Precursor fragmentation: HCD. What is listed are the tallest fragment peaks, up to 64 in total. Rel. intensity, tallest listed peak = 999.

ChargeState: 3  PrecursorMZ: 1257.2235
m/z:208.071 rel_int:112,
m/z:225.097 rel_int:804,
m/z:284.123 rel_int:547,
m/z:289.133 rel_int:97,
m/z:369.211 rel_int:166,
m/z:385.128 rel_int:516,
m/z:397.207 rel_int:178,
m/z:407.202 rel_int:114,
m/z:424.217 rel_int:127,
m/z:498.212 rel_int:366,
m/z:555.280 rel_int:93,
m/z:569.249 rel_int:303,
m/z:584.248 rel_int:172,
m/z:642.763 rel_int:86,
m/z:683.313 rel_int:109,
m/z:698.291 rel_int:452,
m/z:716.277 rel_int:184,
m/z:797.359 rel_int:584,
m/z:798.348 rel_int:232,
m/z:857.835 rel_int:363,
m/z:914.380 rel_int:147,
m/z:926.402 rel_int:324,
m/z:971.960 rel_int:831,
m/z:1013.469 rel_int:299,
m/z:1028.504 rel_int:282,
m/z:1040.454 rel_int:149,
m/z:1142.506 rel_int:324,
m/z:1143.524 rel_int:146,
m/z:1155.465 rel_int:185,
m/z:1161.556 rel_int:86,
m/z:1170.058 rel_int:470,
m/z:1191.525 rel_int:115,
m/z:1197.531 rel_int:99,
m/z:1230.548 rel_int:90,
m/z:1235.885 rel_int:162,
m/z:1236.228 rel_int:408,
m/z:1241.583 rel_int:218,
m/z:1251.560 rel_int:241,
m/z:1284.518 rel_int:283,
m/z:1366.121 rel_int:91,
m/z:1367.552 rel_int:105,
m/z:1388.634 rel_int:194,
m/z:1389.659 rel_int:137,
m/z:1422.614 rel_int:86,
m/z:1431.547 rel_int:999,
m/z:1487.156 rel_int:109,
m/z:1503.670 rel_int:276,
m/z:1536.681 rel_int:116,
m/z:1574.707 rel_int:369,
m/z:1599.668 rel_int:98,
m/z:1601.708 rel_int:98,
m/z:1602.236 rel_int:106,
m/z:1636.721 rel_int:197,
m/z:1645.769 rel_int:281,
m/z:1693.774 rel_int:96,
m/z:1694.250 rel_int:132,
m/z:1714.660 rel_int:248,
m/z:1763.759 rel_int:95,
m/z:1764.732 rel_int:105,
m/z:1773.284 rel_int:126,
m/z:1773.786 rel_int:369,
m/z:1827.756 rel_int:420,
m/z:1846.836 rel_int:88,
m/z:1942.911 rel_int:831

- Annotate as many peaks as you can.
  225.097 = b2, 284.123 = internal-PAD, 289.133 = internal-C(cam)K, 369.211 = internal-PSLA, 385.128 = b3, 397.207 = internal-PADL, 424.217 = y3, 498.212 = b4, 555.280 = internal-PSLAAD, 569.249 = b5, 584.248 = y4, 642.763 = b11^2+, 683.313 = y5, 698.291 = b6, 716.277 = b12^2+, 797.359 = b7, 798.348 = y6, 857.835 = b15^2+, 914.380 = b16^2+, 926.402 = b8, 971.960 = y17^2+, 1013.469 = y8, 1028.504 = y18^2+, 1040.454 = b9, 1142.506 = y9, 1155.465 = b10, 1161.556 = y21-17^2+, 1170.058 = y21^2+, 1191.525 = b22^2+, 1235.885 = precursor-64^3+, 1236.228 = precursor-64^3+ isotope, 1241.583 = y10, 1251.560 = precursor-17^3+, 1284.518 = b11, 1367.552 = b12-64, 1388.634 = y11, 1422.614 = b26^2+, 1431.547 = b12, 1487.156 = y26^2+, 1503.670 = y12, 1536.681 = y27^2+, 1574.707 = y13, 1636.721 = y29^2+, 1645.769 = y14, 1714.660 = b15, 1763.759 = b16-64, 1773.284 = y31^2+, 1773.786 = y31^2+ isotope, 1827.756 = b16, 1942.911 = y17

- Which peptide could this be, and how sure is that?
  SHC(cam)IAEVENDEM(ox)PADLPSLAADFVESKDVC(cam)KNY
Certainty: almost certain